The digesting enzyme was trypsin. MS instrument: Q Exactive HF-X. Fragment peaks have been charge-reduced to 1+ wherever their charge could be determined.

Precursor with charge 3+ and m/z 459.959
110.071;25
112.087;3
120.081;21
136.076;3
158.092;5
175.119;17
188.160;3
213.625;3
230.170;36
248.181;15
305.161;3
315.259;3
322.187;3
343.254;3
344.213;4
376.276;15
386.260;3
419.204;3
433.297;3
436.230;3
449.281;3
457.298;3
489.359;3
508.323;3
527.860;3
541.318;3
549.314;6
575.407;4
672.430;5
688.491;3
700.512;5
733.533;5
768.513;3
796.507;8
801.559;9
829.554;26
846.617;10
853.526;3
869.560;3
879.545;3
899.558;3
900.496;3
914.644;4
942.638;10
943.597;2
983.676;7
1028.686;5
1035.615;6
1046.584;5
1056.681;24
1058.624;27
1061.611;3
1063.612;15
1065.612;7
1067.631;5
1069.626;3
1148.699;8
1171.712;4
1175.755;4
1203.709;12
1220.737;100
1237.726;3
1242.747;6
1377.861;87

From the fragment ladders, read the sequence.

Precursor m/z 459.959 at 3+ works out to 1376.855 Da neutral mass.

The y series goes from the C-terminus, and its starting value is water plus a proton (19.018):
y1 175.119: +156.101 = R
y2 322.187: +147.068 = F
y3 436.230: +114.043 = N
y4 549.314: +113.084 = L/I
y6 1035.615: +486.301 = maybe E + K(+229.16); order not shown
From the last y ion up to MH+: 342.25 = L/I with the terminal +229.16

The b series goes from the N-terminus, and its starting value is a proton (1.007):
b1 343.254: +342.247 = L/I with the terminal +229.16
b2 700.512: +357.258 = K(+229.16)
b3 829.554: +129.042 = E
b4 942.638: +113.084 = L/I
b5 1056.681: +114.043 = N
Remaining mass between the last b ion and MH+ - H2O: 303.17 = maybe F + R; order not shown

We match the spectrum to (+229.16)-LK(+229.16)EINFR, calculated mass 1376.855 Da. The mass differences alone cannot distinguish L from I.

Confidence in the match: high, 99%
Ion assignments:
- imm R-NH3, 112.087
- imm F, 120.081
- y1-NH3, 158.092
- y1, 175.119
- tag ion, 230.170
- y2-NH3, 305.161
- a1, 315.259
- y2, 322.187
- b1, 343.254
- y3-NH3, 419.204
- y3, 436.230
- y4, 549.314
- b2, 700.512
- a3, 801.559
- b3, 829.554
- a4, 914.644
- b4, 942.638
- a5, 1028.686
- y6, 1035.615
- b5, 1056.681
- p, 1377.861